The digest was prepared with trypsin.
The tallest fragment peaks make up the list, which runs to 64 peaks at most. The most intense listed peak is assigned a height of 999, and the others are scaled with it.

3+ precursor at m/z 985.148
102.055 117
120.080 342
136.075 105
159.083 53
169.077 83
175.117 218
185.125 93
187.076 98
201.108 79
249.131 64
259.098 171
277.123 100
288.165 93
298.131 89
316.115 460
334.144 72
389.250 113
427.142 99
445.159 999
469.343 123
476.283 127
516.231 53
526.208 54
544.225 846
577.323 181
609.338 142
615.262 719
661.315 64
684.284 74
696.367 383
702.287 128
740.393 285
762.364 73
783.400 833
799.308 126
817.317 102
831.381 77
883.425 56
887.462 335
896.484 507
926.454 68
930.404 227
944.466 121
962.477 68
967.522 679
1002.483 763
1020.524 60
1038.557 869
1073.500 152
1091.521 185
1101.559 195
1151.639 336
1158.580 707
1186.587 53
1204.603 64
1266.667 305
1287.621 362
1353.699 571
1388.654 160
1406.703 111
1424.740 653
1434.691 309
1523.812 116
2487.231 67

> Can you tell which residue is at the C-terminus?
R = arginine.

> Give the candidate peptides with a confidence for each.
{"ALSSSSQTSIEIDSLFEGVDFYTSITR": 0.99}

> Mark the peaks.
* 102.055 = Imm-E
* 120.080 = Imm-F
* 136.075 = Imm-Y
* 175.117 = y1+
* 185.125 = b2+
* 389.250 = y3+
* 476.283 = y4+
* 577.323 = y5+
* 661.315 = b7+
* 740.393 = y6+
* 762.364 = b8+
* 831.381 = b9-H2O+
* 887.462 = y7+
* 944.466 = b10-H2O+
* 962.477 = b10+
* 1002.483 = y8+
* 1073.500 = b11-H2O+
* 1091.521 = b11+
* 1101.559 = y9+
* 1158.580 = y10+
* 1186.587 = b12-H2O+
* 1204.603 = b12+
* 1287.621 = y11+
* 1388.654 = b14-H2O+
* 1434.691 = y12+

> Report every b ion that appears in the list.
b2, b7, b8, b10, b11 and b12.

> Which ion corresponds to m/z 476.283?
m/z 476.283 is identified as y4+, representing the last 4 residues (SITR), charge 1+.

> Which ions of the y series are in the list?
y1, y3, y4, y5, y6, y7, y8, y9, y10, y11 and y12.

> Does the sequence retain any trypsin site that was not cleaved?
The peptide contains none.